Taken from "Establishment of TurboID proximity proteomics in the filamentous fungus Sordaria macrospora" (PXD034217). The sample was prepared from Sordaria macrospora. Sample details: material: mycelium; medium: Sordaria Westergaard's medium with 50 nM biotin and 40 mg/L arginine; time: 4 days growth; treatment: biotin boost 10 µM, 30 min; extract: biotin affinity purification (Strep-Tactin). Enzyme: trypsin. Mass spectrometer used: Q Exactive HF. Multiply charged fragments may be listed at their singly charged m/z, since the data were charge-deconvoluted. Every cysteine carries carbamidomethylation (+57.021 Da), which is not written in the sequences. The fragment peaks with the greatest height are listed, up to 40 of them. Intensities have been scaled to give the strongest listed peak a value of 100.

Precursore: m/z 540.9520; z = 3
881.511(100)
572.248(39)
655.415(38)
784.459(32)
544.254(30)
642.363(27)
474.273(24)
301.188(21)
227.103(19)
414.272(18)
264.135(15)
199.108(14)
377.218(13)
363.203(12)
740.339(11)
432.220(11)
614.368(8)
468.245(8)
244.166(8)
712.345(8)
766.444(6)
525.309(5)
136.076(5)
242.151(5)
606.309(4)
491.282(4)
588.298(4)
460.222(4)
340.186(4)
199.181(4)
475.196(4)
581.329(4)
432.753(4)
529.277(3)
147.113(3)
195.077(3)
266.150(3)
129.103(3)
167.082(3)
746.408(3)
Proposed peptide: LPS(ph)PPPAPEIQIGPK 85%
Mods: phosphorylation on S3; Molecular formula: C72H118N17O23P; Neutral mass: 1619.834 Da; Residues the ladder does not order: L1-P4, P6-A7, I10-Q11
Ion assignments: {"y8": 881.51, "b5": 572.25, "y6": 655.42, "y7": 784.46, "a5": 544.25, "b7-H3PO4": 642.36, "b5-H3PO4": 474.27, "y3": 301.19, "internal PE": 227.10, "y4": 414.27, "internal PE-CO": 199.11, "b4-H3PO4": 377.22, "internal PPPA": 363.20, "b7": 740.34, "internal PEIQ": 468.25, "y2": 244.17, "a7": 712.35, "y7-H2O": 766.44, "y10(2+)": 525.31, "internal IQ": 242.15, "internal PEI": 340.19, "b4": 475.20, "internal PEIQI": 581.33, "y1": 147.11, "internal PPA": 266.15, "y1-H2O": 129.10}